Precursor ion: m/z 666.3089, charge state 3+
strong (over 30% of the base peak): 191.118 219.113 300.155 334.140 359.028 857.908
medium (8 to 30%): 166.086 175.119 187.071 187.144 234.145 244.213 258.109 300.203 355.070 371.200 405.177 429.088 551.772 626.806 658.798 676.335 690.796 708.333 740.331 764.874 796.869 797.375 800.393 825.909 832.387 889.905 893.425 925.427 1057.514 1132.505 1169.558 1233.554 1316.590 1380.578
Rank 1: FADALVM(+15.99)TENNKEM(+15.99)HSK
Chance of being right: 99%
Competing matches: none close
PTMs: oxidation on M7 and oxidation on M14 | Monoisotopic mass: 1995.9030 Da | Explained intensity: 74% | Bonds covered: 10 of 16 | Organism: Entamoeba histolytica | Observed mass: 1995.905 Da
Fragment annotation: internal-AD 187.071, a2+ 191.118, b2+ 219.113, y2+ 234.145, internal-ADA 258.109, internal-DAL 300.155, b3+ 334.140, y3+ 371.200, b4+ 405.177, y11-CH4SO++ 658.798, y11++ 690.796, b13++ 740.331, y13-CH4SO++ 764.874, y13++ 796.869, y13++ 13C 797.375, y14-CH4SO++ 800.393, y14++ 832.387, y15-CH4SO++ 857.908, y15++ 889.905, y16-CH4SO++ 893.425, y16++ 925.427, y9+ 1132.505, y10-CH4SO+ 1169.558, y10+ 1233.554, y11-CH4SO+ 1316.590, y11+ 1380.578

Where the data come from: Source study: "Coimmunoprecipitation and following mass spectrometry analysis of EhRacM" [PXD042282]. Taxon: Entamoeba histolytica HM-1:IMSS. Sample details: strain: HM-1:IMSS; material: trophozoites; genotype: HA-EhRacM overexpression; treatment: DSP crosslinking; medium: BIS medium; extract: anti-HA co-immunoprecipitation eluate. Enzymatic digestion was performed using trypsin. Instrument of acquisition: Orbitrap Fusion Lumos.